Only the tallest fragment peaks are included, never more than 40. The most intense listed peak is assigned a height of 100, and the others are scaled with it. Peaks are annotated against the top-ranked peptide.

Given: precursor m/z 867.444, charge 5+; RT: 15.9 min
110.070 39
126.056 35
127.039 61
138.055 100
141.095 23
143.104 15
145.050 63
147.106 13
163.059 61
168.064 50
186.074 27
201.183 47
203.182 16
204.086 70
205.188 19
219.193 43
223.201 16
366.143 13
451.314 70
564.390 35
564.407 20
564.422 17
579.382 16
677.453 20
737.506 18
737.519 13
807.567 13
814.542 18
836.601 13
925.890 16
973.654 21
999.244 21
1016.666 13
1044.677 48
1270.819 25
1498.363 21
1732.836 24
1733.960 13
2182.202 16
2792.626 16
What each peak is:
mz,ion
138.055,HexNAc fragment
451.314,y1
204.086,HexNAc
168.064,HexNAc-2H2O
1044.677,b4
110.070,immonium H
186.074,HexNAc-H2O
973.654,b3
1498.363,Y1++
999.244,Y1+++
564.407,y2
677.453,b7-H2O++
814.542,y4
579.382,b5++
2792.626,Y0
366.143,HexHexNAc
737.519,b1
Likeliest peptide: (itraq8)-K(itraq8)VHAILTYN(HexNAc2Hex7)DTNHLIK(itraq8) (90%)
Elemental formula: C164[13C]21H306N35[15N]3O78 | Monoisotopic mass: 4332.1762 Da | Share of listed intensity explained: 49% | Cleavages seen: 7 of 15 | Neutral mass: 4332.184 Da

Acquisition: The sample was sourced from Arachis hypogaea. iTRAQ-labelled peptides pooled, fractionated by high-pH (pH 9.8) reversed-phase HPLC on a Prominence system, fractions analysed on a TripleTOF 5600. Conditions of this sample: run type: fraction series; material: shell; extract: high-pH reversed-phase peptide fraction; itraq channels: mixed treatment conditions. Digest: trypsin. Recorded on TripleTOF 5600.